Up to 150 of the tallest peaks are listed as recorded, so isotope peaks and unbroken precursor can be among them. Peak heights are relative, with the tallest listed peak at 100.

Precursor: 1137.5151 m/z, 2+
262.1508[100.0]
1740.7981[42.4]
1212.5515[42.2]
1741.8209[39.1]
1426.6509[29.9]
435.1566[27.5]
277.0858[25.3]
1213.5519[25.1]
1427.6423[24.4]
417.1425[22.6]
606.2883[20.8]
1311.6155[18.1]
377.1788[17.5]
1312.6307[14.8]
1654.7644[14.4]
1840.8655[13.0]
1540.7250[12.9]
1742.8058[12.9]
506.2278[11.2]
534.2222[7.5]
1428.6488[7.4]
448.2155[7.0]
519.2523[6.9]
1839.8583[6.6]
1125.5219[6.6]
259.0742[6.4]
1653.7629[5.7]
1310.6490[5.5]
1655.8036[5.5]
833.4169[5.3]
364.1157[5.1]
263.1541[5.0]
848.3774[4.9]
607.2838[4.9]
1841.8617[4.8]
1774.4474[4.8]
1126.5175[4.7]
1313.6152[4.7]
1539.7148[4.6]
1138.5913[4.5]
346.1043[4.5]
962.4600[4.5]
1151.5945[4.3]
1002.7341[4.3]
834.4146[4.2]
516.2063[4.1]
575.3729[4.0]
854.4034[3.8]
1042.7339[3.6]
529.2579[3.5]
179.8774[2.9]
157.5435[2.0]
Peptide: M[+15.9949]ESAVSNLDVSYENLSAAN[+0.9840]SR
Estimated probability: 99%
Precursor mass error: +1.7 ppm
Cleavages seen: 17 of 20
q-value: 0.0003
Precursor neutral mass: 2273.016 Da
Stretches of unproven order: M1-E2, N14-L15, S20-R21
Annotation: 262.1508 [y2] | 1740.7981 [y16] | 1212.5515 [y11] | 1426.6509 [y13] | 435.1566 [b4] | 277.0858 [b2] | 1213.5519 [y11 M+1] | 1427.6423 [y13 M+1] | 417.1425 [b4-H2O] | 606.2883 [y6] | 1311.6155 [y12] | 377.1788 [y3] | 1840.8655 [y17 M+1] | 506.2278 [a5] | 534.2222 [b5] | 1428.6488 [y13 M+2] | 448.2155 [y4] | 519.2523 [y5] | 1839.8583 [y17] | 1125.5219 [y10] | 259.0742 [b2-H2O] | 1653.7629 [y15] | 833.4169 [y8] | 364.1157 [b3] | 263.1541 [y2 M+1] | 848.3774 [b8] | 1841.8617 [y17 M+2] | 1126.5175 [y10 M+1] | 1539.7148 [y14] | 346.1043 [b3-H2O] | 962.4600 [y9] | 834.4146 [y8 M+1] | 516.2063 [b5-H2O]

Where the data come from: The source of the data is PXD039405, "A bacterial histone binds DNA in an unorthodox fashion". Sample conditions: organism: Bdellovibrio bacteriovorus; material: cells; extract: whole cell extract; method: Q Exactive, HCD, 120 min gradient. Proteins were digested with trypsin. The method of fragmentation was HCD.